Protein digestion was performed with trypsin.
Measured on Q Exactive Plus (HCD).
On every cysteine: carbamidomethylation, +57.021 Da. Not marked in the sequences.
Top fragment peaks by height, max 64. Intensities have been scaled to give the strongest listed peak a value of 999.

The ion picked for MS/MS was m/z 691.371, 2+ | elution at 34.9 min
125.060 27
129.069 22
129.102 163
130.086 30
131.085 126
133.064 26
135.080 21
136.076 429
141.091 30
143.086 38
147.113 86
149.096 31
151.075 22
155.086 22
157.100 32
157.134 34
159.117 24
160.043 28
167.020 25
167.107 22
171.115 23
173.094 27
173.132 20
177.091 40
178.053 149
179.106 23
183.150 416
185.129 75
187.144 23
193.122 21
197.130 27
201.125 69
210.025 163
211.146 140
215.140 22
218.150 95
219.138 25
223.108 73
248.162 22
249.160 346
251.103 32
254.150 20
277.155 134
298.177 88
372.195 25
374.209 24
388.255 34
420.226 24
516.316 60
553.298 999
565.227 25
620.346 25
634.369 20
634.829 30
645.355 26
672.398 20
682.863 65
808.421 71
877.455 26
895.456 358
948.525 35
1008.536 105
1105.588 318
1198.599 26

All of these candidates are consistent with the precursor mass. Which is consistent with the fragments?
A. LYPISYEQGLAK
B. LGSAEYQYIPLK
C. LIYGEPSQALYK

Best fit: A

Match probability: 99%
Marked peaks:
129.10,y1-H2O
130.09,y1-NH3
136.08,imm(Y)
147.11,y1
157.13,internal LA-CO
183.15,internal PI-CO
185.13,internal LA
201.13,y2-NH3
211.15,internal PI
218.15,y2
223.11,internal SY-CO
249.16,a2
251.10,internal SY
277.16,b2
298.18,internal PIS
374.21,b3
388.26,y4
516.32,y5
553.30,y10(2+)
634.83,y11(2+)
645.36,y6
682.86,p-NH3(2+)
808.42,y7
895.46,y8
1008.54,y9
1105.59,y10